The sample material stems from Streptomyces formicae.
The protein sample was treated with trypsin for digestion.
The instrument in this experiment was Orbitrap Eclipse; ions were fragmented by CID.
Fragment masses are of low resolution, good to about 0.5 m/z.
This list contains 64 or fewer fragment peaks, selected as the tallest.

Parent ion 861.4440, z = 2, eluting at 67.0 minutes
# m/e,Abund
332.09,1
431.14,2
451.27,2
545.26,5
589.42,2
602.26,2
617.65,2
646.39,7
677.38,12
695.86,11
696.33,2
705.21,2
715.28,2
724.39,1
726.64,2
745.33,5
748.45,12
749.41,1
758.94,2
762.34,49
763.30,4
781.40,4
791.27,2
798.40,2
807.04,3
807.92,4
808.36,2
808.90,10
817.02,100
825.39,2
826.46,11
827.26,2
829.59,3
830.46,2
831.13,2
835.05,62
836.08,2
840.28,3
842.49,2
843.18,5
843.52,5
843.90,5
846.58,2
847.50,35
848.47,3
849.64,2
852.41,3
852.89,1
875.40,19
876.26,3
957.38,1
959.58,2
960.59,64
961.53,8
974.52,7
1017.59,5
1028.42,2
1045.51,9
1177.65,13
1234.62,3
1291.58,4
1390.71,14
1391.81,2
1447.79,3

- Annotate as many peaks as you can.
  - y7, 545.26
- y9 +GC(+57.02), 762.34
- y10 +I, 875.40
- y11 +V, 974.52
- y12 +A, 1045.51
- b4, 677.38
- b5 +A, 748.45
- b6 +V, 847.50
- b7 +I, 960.59
- b8 +G, 1017.59
- b9 +C(+57.02), 1177.65
- b10 +G, 1234.62
- b11 +G, 1291.58
- b12 +V, 1390.71
- b13 +G, 1447.79
- y9-NH3, 745.33
- b6-H2O, 829.59
- prec-H2O++, 852.41
- b5 isotope, 749.41
- y9 isotope, 763.30
- b6-H2O isotope, 830.46
- b6 isotope, 848.47
- y10 isotope, 876.26
- b7 isotope, 961.53
- b12 isotope, 1391.81

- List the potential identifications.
  (+304.21)-GDTVAVIGC(+57.02)GGVGNAA [0.99]

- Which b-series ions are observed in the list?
  b4, b5, b6, b7, b8, b9, b10, b11, b12 and b13.

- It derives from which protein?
  Formaldehyde dehydrogenase MscR, NAD/mycothiol-dependent / S-nitrosomycothiol reductase MscR (KY5_1139, A0A291Q3T2), residues 180 to 195.